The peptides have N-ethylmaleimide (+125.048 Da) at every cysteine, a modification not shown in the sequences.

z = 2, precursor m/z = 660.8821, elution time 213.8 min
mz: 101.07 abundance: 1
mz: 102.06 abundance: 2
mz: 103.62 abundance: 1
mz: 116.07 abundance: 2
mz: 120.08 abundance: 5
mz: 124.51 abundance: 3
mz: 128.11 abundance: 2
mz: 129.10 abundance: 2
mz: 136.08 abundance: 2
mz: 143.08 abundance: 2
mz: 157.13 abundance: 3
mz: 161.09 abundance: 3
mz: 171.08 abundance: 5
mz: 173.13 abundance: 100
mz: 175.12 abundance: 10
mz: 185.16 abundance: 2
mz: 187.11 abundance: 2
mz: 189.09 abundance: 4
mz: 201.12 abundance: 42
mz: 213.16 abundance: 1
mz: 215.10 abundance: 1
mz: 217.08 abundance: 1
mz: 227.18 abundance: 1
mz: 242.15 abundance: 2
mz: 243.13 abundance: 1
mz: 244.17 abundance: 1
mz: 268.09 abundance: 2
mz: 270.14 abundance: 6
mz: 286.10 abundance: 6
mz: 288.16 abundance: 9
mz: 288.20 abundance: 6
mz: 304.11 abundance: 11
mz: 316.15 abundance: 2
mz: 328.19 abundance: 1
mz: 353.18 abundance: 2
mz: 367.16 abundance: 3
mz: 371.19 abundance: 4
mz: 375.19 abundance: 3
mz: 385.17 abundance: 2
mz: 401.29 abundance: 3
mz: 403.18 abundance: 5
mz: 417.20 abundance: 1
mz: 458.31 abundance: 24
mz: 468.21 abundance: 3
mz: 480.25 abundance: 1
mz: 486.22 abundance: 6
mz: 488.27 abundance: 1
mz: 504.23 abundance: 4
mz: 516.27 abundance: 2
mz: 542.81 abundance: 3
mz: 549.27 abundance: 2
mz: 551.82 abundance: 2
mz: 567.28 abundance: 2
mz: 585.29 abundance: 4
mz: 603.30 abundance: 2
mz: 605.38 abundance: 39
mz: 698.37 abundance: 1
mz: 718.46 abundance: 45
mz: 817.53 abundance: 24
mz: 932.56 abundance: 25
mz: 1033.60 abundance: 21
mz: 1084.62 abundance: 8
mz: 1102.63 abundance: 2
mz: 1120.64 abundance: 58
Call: SLSTDVLFGLLR
Confidence: 0.99
Alternatives: none close
Molecular formula: C60H101N15O18 | Error: +3.6 ppm | Backbone bonds with an ion: 10 of 11 | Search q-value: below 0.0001 | From protein: RNA helicase (Prp16, Q9VY54) | Neutral mass: 1319.750 Da | Residues the ladder does not order: S1-L2
Ions assigned: 173.13 a2 | 1120.64 y10 | 718.46 y6 | 201.12 b2 | 605.38 y5 | 932.56 y8 | 817.53 y7 | 458.31 y4 | 1033.60 y9 | 304.11 int STD | 175.12 y1 | 288.16 b3 | 288.20 y2 | 270.14 b3-H2O | 486.22 b5-H2O | 286.10 int STD-H2O | 171.08 int ST-H2O | 120.08 Imm-F | 403.18 int STDV | 371.19 b4-H2O | 504.23 b5 | 585.29 b6-H2O | 189.09 int ST | 161.09 int ST-CO | 401.29 y3 | 1102.63 y10-H2O | 603.30 b6 | 316.15 int TDV | 551.82 y10-H2O++ | 187.11 int DV-CO | 185.16 int VL-CO | 227.18 int LL | 698.37 b7-H2O | 328.19 int DVL | 417.20 int LSTD | 213.16 int VL | 215.10 int DV | 217.08 int TD

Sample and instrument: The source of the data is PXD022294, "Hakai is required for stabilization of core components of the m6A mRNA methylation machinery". Source organism: Drosophila melanogaster. Sample details: strain: S2R+; material: cells; genotype: control knockdown (lacZ dsRNA). Digested with trypsin. Instrument = Q Exactive Plus; fragmentation = HCD.